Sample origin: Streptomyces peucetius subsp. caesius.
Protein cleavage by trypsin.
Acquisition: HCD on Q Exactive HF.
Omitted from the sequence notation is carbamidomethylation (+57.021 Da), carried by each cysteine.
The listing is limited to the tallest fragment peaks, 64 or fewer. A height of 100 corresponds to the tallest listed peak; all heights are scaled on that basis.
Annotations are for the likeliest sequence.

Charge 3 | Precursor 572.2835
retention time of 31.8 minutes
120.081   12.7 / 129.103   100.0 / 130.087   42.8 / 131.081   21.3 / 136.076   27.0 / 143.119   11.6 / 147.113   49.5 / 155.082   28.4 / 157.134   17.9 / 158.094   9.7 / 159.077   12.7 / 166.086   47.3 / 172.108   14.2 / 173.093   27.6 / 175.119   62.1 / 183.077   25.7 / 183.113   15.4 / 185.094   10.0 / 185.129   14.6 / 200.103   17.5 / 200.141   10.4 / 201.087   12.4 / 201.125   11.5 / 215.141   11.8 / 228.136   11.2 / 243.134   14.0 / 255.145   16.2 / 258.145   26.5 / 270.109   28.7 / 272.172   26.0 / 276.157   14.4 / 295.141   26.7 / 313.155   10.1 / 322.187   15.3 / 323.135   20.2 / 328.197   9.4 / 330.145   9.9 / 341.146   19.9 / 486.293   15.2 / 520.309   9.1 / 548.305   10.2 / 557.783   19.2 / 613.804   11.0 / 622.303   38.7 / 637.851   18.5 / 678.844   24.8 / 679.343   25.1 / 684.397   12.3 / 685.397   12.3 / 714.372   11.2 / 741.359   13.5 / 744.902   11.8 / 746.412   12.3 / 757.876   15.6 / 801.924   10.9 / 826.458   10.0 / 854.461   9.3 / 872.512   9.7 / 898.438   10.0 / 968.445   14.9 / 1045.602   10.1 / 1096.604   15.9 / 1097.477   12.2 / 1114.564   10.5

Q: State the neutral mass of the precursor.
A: The m/z less the proton mass (1.00728), all multiplied by 3, is 1713.829 Da.

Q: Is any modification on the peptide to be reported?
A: No reportable modification.

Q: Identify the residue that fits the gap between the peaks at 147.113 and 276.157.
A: The interval measures 129.044 and matches glutamate (E), residue mass 129.043.

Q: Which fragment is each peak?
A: y1-H2O at 129.103, y1 at 147.113, y1-NH3 at 130.087, y9++ at 622.303, b3-H2O at 270.109, a2 at 173.093, imm. Y at 136.076, y2-H2O at 258.145, b2-H2O at 183.077, y10++ isotope at 679.343, y10++ at 678.844, b4-H2O at 341.146, y8++ at 557.783, y12++ at 757.876, y2 at 276.157, b2 at 201.087, y11++ at 714.372, y8 at 1114.564

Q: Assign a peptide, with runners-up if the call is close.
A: {"EASALEVQREYYEK": "99%"}

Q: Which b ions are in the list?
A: b2.

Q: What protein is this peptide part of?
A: Pup--protein ligase (pafA, A0ABY6I4L8), residues 272 to 285.